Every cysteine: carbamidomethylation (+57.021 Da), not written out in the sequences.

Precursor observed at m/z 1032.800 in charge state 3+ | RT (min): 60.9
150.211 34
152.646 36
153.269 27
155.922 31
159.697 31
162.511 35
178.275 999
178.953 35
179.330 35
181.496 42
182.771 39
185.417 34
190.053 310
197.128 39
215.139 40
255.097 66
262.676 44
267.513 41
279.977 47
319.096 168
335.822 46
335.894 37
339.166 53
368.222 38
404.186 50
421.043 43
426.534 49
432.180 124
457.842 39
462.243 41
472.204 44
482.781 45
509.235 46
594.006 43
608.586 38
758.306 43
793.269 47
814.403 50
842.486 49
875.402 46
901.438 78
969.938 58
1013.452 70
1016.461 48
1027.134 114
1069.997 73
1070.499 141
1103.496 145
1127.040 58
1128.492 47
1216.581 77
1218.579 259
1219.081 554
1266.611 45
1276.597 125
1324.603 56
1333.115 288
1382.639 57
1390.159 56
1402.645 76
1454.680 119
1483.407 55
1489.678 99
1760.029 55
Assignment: (+42.01)-M(+15.99)ELNDPSIISSSQFSGELSDSDTAAATHK
Certainty: 99%
Cleavages seen: 15 of 28; Protein match: Protein EAP1 (EAP1, P36041); Protein positions: 1-29; Taxon: Saccharomyces cerevisiae; Observed mass: 3095.378 Da; Stretches of unproven order: N4-D5, S7-I8, S11-F14, G16-E17, D22-K29
Ion assignments:
190.053  b1
255.097  b2-CH4SO
319.096  b2
404.186  a3
432.180  b3
472.204  internal ELND
758.306  b6
814.403  y8
901.438  y9
969.938  y19²⁺
1013.452  y20²⁺
1016.461  y10
1027.134  prec-NH3³⁺
1069.997  y21²⁺
1070.499  y21²⁺ 13C
1103.496  y11
1216.581  y12
1218.579  y24²⁺
1219.081  y24²⁺ 13C
1324.603  y26-NH3²⁺
1333.115  y26²⁺
1402.645  y14
1489.678  y15

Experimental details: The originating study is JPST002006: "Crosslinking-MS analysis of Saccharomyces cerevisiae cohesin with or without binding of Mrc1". Species of origin: Saccharomyces cerevisiae. Recorded for this sample: material: purified proteins (cohesin, Tof1-Csm3, Chl1); treatment: with Mrc1; extract: size exclusion chromatography crosslink enrichment; fraction: SEC fraction 7. Enzyme used for proteolysis: trypsin. What were the spectra measured on? Orbitrap Fusion Lumos.